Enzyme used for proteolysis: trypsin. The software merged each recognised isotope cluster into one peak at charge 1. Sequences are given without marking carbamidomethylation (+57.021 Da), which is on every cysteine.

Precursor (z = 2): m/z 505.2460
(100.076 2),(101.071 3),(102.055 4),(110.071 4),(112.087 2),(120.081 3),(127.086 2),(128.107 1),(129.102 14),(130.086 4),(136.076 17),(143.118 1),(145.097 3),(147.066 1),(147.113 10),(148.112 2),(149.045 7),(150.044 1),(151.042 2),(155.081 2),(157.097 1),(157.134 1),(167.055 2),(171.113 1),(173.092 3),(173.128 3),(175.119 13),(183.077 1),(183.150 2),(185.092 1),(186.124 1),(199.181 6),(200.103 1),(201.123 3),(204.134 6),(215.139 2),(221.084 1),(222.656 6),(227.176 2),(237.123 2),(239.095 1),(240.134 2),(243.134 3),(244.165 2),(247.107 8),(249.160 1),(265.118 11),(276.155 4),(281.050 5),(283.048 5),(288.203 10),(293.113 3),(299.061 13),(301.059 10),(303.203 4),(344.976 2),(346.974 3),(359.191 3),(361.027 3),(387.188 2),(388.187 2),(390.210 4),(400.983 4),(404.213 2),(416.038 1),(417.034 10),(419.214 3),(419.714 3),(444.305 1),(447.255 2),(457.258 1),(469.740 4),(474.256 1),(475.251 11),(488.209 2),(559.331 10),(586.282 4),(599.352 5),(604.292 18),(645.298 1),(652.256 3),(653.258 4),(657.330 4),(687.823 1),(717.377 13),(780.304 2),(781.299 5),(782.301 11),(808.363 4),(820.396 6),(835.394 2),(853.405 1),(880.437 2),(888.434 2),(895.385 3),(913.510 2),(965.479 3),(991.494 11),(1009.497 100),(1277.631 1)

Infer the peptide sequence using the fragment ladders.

The precursor's neutral mass is 1008.477 Da, given m/z 505.2460 and charge 2+.

y series, read from the C-terminus, starting from water plus a proton (19.018):
y1 147.113: +128.095 = K
y2 276.155: +129.042 = E
y3 404.213: +128.058 = Q
y4 475.251: +71.038 = A
y5 604.292: +129.041 = E
y6 717.377: +113.085 = L/I
y7 880.437: +163.060 = Y
What remains between the final y ion and the whole peptide (MH+)? 129.05 = E

The spectrum matches EYLEAQEK, whose calculated mass is 1008.476 Da. The mass differences alone cannot distinguish L from I.

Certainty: high
Peak assignments:
mz,ion
147.113,y1
276.155,y2
404.213,y3
475.251,y4
604.292,y5
717.377,y6
359.191,y6 2+
880.437,y7
293.113,b2
129.102,y1-H2O
130.086,y1-NH3
387.188,y3-NH3
586.282,y5-H2O
388.187,b3-H2O
102.055,a1
265.118,a2
101.071,imm. Q
136.076,imm. Y